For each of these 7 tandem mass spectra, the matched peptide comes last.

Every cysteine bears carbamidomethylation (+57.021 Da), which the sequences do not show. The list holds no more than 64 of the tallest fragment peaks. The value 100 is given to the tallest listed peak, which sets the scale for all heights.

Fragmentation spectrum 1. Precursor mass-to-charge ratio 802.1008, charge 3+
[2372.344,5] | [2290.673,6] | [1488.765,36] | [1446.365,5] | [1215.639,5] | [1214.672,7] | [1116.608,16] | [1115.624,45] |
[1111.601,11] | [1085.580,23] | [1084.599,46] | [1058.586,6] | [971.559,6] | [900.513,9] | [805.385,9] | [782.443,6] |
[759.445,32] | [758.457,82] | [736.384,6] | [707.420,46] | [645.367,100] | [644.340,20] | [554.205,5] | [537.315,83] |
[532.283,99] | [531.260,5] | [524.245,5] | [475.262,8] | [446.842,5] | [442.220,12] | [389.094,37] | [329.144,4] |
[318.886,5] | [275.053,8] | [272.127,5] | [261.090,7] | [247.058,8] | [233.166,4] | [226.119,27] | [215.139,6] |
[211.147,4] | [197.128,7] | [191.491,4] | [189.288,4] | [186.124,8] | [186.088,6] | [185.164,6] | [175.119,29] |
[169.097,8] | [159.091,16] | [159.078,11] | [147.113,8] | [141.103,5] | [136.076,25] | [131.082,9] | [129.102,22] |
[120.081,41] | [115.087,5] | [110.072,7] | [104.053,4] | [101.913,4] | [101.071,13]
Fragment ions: y1 +R = 175.12; y4 +SNV = 475.26; y5 +G = 532.28; y6 +L = 645.37; y7 +I = 758.46; y9 +NV = 971.56; y10 +S = 1058.59; y11 +G = 1115.62; y12 +V = 1214.67; b2 +SA = 159.08; b7-H2O = 524.25; a2 = 131.08; int. AP-CO = 141.10; int. AP = 169.10; int. IT-H2O = 197.13; int. IT = 215.14; int. PAG = 226.12; F immonium = 120.08
Ranked matches:
  SAPAGSAFITSSIVGSNVILGSNVR | probable, 90%
Mods: none; Backbone bonds with an ion: 10 of 24; Species: Trypanosoma brucei; Order taken from the database: S1-A2, P3-I13, N17-V18, S22-V24

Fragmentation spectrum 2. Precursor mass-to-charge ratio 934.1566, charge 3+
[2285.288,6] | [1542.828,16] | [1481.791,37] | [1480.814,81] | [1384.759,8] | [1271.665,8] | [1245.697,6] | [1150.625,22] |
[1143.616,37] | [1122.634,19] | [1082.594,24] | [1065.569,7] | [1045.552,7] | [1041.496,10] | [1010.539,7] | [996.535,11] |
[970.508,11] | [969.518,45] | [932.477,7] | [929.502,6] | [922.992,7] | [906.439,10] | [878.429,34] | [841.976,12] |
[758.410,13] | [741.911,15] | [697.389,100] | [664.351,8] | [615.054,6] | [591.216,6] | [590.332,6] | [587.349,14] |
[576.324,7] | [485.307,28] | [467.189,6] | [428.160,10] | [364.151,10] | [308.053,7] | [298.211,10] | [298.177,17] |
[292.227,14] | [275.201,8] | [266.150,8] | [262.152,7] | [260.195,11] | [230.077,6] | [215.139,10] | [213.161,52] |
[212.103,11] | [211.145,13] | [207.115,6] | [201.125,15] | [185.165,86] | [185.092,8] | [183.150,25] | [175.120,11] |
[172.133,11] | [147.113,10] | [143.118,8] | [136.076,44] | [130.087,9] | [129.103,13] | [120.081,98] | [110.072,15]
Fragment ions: y1 +K = 147.11; y2 +L = 260.20; y9 = 969.52; y10 +I = 1082.59; y14 = 1480.81; b2 +VI = 213.16; y1-H2O = 129.10; y1-NH3 = 130.09; y10-NH3 = 1065.57; a2 = 185.17; int. LP-CO = 183.15; int. PS = 185.09; int. SL = 201.13; int. LP = 211.15; int. IT = 215.14; int. SLP = 298.18; int. TDF = 364.15; H immonium = 110.07; F immonium = 120.08; Y immonium = 136.08
Ranked matches:
  VITDFFSFYSLPSTIIGNSNHSLLK | probable, 90%
Mods: none; Backbone bonds with an ion: 6 of 24; Species: Trypanosoma brucei; Order taken from the database: V1-I2, T3-L11, P12-I15, G17-L23

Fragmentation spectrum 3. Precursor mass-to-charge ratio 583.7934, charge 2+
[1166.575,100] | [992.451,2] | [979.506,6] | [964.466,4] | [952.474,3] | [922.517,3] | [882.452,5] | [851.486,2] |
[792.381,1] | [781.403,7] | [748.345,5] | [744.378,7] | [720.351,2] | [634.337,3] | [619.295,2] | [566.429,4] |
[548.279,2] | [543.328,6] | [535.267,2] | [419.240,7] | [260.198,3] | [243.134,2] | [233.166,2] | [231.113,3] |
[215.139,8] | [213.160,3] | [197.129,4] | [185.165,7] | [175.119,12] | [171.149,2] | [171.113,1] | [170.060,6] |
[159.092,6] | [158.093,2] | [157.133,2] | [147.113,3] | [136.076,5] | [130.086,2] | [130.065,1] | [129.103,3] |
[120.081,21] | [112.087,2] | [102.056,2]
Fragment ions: y1 +R = 175.12; y3 +PF = 419.24; y4 +E = 548.28; b5 = 619.30; b6 +E = 748.35; b8 +PF = 992.45; y1-NH3 = 158.09; y6-NH3 = 744.38; a2 = 231.11; a8 = 964.47; p = 1166.58; E immonium = 102.06; R-NH3 immonium = 112.09; F immonium = 120.08
Ranked matches:
  [Gln->pyro-Glu]-QFFGREPFR | probable, 90%
Mods: cyclisation to pyroglutamate on the N-terminus; Backbone bonds with an ion: 3 of 8; Species: Trypanosoma brucei; Order taken from the database: Q1-R5, P7-F8

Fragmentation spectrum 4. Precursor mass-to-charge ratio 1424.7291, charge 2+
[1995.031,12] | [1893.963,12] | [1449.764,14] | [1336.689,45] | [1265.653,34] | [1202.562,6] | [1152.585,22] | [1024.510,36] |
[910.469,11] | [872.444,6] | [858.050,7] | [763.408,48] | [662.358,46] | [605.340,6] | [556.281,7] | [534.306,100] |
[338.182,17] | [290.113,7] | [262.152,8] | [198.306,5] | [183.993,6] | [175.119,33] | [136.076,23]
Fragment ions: y1 +R = 175.12; y2 +Y = 338.18; y4 +PV = 534.31; y5 +A = 605.34; y6 +G = 662.36; y7 +T = 763.41; y8 +F = 910.47; y9 +N = 1024.51; y10 +Q = 1152.59; y11 +L = 1265.65; y12 +A = 1336.69; y13 +L = 1449.76; Y immonium = 136.08
Ranked matches:
  LYGSYASITGGDTLLALQNFTGAPVYR | probable, 90%
Mods: none; Backbone bonds with an ion: 12 of 26; Order taken from the database: L1-L14, P24-V25

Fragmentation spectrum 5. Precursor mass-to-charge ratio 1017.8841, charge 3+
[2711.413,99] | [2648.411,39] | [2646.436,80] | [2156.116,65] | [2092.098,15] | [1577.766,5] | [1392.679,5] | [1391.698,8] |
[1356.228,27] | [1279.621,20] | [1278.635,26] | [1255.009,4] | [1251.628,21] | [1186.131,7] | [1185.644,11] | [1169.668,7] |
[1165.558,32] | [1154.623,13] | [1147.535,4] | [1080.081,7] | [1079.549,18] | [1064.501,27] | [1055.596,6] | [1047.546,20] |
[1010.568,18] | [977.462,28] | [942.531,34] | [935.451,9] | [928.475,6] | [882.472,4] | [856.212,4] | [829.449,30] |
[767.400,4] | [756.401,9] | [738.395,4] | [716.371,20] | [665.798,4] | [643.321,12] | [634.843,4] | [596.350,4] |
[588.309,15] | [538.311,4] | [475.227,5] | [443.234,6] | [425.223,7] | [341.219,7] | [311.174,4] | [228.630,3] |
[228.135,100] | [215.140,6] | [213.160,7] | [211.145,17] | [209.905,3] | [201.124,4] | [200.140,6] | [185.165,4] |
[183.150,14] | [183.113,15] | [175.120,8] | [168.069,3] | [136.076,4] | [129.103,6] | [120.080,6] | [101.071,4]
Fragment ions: y1 +R = 175.12; y5 = 596.35; y9 = 1010.57; y18 = 2156.12; y20++ +TI = 1185.64; y23 +PIM = 2711.41; y23++ = 1356.23; b3 +GAV = 228.14; b4 +L = 341.22; y16-NH3++ = 928.48; a2 = 101.07; a3 = 200.14; int. PIMT = 443.23; F immonium = 120.08; Y immonium = 136.08
Ranked matches:
  GAVLPIMTIPWARPDM[Oxidation]YLPLGFPPQVR | probable, 90%
Mods: oxidation on M16; Backbone bonds with an ion: 7 of 26; Species: Trypanosoma brucei; Order taken from the database: G1-V3, P5-M7, T8-I9, P10-L18, P19-F22, P23-V26

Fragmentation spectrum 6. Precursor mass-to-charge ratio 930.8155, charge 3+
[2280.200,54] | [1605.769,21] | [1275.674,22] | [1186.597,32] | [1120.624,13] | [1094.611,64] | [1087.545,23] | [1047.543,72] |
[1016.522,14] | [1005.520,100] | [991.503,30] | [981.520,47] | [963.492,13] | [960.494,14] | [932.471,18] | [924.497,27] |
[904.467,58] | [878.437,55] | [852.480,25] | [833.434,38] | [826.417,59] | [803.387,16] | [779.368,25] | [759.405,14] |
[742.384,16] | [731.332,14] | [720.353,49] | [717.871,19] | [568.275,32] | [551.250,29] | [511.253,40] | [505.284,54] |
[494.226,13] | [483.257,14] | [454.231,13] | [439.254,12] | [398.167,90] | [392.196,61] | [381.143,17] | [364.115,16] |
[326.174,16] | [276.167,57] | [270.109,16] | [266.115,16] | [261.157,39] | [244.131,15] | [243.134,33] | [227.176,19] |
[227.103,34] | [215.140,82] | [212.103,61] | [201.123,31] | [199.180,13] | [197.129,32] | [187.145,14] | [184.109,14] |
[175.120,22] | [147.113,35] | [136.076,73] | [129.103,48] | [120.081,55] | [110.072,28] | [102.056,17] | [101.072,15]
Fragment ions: y1 +K = 147.11; y2 +N = 261.16; y3 +M = 392.20; y4 +L = 505.28; y9 = 1047.54; y11 +DL = 1275.67; b2 +EI = 243.13; y1-H2O = 129.10; y2-NH3 = 244.13; b5-H2O = 494.23; a1 = 102.06; a2 = 215.14; int. PGD = 270.11; int. PGDAL = 454.23; int. PGDALN = 568.28; Q immonium = 101.07; Y immonium = 136.08
Ranked matches:
  EIPGDALNYLTTQVDLSNDLLLMNK | probable, 90%
Mods: none; Backbone bonds with an ion: 7 of 24; Species: Trypanosoma brucei; Order taken from the database: E1-I2, P3-V14, D15-L16, S17-L21

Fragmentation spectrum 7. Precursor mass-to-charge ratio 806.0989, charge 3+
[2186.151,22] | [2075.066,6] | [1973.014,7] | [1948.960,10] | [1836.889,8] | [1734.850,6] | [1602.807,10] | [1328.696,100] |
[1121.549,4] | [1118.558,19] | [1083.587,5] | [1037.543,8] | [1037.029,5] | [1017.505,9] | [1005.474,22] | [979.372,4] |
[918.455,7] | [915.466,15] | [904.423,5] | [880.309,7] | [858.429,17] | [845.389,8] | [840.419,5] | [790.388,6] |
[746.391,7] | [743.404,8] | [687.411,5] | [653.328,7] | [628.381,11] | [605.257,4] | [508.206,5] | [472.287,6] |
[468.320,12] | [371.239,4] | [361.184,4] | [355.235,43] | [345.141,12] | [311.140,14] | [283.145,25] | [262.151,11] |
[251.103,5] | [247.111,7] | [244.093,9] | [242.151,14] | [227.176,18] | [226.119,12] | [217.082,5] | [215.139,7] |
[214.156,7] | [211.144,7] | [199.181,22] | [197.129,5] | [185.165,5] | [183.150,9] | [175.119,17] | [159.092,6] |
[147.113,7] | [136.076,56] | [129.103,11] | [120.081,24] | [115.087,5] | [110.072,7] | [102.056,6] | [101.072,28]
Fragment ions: y1 +R = 175.12; y2 +S = 262.15; y5 +YVE = 653.33; y6 +H = 790.39; y7 +N = 904.42; y8 +T = 1005.47; y9 +I = 1118.56; y11 +PI = 1328.70; y12++ +Y = 746.39; y14 +DQ = 1734.85; y15++ +T = 918.46; y16 +I = 1948.96; b2 +IL = 227.18; b3 +Q = 355.24; b4 +L = 468.32; y13-NH3 = 1602.81; a2 = 199.18; int. PI-CO = 183.15; int. IT-H2O = 197.13; int. PI = 211.14; int. LQ-CO = 214.16; int. IT = 215.14; int. TD = 217.08; int. LQ = 242.15; int. DQ = 244.09; int. TDQ = 345.14; int. TDQY = 508.21; Q immonium = 101.07; E immonium = 102.06; H immonium = 110.07; Y immonium = 136.08
Ranked matches:
  ILQLITDQYPIITNHYVESR | confident, 99%
Mods: none; Backbone bonds with an ion: 14 of 19; Species: Trypanosoma brucei; Order taken from the database: D7-Q8, P10-I11, Y16-E18

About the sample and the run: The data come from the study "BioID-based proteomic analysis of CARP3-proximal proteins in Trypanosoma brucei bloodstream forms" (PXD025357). Sample species: Trypanosoma brucei. Proteolysis was carried out with trypsin. Spectrometer: Q Exactive. Charge deconvolution was applied to those fragments whose charge was readable.